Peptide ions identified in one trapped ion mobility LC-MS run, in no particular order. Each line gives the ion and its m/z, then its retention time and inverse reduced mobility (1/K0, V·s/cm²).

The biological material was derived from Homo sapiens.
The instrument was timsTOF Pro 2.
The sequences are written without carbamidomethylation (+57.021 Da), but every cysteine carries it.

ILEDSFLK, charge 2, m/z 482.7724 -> 1/K0 0.851, RT 63.2 min
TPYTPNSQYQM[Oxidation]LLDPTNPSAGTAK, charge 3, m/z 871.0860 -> 1/K0 1.072, RT 69.2 min
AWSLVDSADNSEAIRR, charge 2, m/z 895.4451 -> 1/K0 1.161, RT 59.2 min
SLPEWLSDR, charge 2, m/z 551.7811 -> 1/K0 0.903, RT 66.9 min
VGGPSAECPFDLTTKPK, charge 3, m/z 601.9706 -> 1/K0 0.904, RT 56.7 min
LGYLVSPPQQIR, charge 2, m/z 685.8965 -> 1/K0 0.978, RT 65.8 min
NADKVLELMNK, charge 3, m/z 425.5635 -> 1/K0 0.798, RT 55.1 min
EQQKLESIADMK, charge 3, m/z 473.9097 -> 1/K0 0.828, RT 45.9 min
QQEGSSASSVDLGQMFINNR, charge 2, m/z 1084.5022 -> 1/K0 1.213, RT 73.8 min
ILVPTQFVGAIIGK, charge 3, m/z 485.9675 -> 1/K0 0.842, RT 97.0 min
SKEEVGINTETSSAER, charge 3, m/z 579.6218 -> 1/K0 0.856, RT 32.4 min
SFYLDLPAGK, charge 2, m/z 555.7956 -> 1/K0 0.900, RT 63.6 min
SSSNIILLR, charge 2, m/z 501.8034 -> 1/K0 0.866, RT 72.4 min
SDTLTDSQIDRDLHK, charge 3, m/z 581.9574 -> 1/K0 0.869, RT 44.3 min
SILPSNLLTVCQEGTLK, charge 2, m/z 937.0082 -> 1/K0 1.150, RT 84.1 min
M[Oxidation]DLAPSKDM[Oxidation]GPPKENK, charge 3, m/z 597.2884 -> 1/K0 0.899, RT 27.6 min
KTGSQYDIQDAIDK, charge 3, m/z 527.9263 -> 1/K0 0.756, RT 48.0 min
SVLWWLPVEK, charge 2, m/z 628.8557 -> 1/K0 0.931, RT 93.3 min
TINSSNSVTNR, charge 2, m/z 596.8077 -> 1/K0 0.928, RT 30.5 min
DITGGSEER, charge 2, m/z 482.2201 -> 1/K0 0.802, RT 8.0 min
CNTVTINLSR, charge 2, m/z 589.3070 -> 1/K0 0.937, RT 51.1 min
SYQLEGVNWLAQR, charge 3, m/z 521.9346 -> 1/K0 0.842, RT 76.4 min
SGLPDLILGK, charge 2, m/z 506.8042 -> 1/K0 0.860, RT 77.3 min
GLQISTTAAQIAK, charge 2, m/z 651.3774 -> 1/K0 1.040, RT 58.9 min
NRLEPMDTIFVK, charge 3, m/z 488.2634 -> 1/K0 0.843, RT 64.5 min
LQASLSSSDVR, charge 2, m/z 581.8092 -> 1/K0 0.925, RT 42.7 min
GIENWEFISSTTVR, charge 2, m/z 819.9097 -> 1/K0 1.070, RT 78.6 min
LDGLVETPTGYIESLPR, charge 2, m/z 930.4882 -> 1/K0 1.152, RT 84.3 min
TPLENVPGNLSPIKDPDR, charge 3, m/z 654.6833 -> 1/K0 0.972, RT 64.2 min
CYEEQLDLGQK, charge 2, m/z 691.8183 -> 1/K0 0.992, RT 52.3 min
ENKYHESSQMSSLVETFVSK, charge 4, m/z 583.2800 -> 1/K0 0.907, RT 68.7 min
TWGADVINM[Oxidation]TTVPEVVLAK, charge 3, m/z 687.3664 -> 1/K0 0.944, RT 86.7 min
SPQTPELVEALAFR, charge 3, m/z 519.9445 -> 1/K0 0.831, RT 83.9 min
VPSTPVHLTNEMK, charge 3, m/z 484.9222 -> 1/K0 0.871, RT 48.8 min
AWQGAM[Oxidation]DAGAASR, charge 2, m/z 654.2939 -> 1/K0 0.958, RT 33.6 min
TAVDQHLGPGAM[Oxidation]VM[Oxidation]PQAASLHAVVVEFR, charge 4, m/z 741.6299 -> 1/K0 1.025, RT 73.4 min
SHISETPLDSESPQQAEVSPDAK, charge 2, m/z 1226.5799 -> 1/K0 1.264, RT 51.9 min
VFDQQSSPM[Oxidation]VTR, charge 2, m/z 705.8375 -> 1/K0 1.005, RT 40.8 min
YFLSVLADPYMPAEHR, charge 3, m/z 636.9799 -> 1/K0 0.906, RT 84.4 min
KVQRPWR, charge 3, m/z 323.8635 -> 1/K0 0.704, RT 27.3 min
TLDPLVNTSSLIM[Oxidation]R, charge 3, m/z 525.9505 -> 1/K0 0.879, RT 77.7 min
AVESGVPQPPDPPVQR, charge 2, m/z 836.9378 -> 1/K0 1.080, RT 55.8 min
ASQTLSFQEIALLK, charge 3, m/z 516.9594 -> 1/K0 0.811, RT 84.2 min
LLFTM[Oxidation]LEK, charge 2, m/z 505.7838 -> 1/K0 0.868, RT 65.3 min
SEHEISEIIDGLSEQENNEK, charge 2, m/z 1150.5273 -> 1/K0 1.236, RT 72.3 min
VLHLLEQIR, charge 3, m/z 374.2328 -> 1/K0 0.757, RT 59.6 min
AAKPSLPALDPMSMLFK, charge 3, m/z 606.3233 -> 1/K0 0.899, RT 93.6 min
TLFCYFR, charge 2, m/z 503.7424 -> 1/K0 0.858, RT 69.0 min
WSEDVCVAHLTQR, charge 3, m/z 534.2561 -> 1/K0 0.886, RT 57.1 min
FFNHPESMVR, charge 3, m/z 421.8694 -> 1/K0 0.832, RT 46.9 min
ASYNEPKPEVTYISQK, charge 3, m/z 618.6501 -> 1/K0 0.882, RT 48.5 min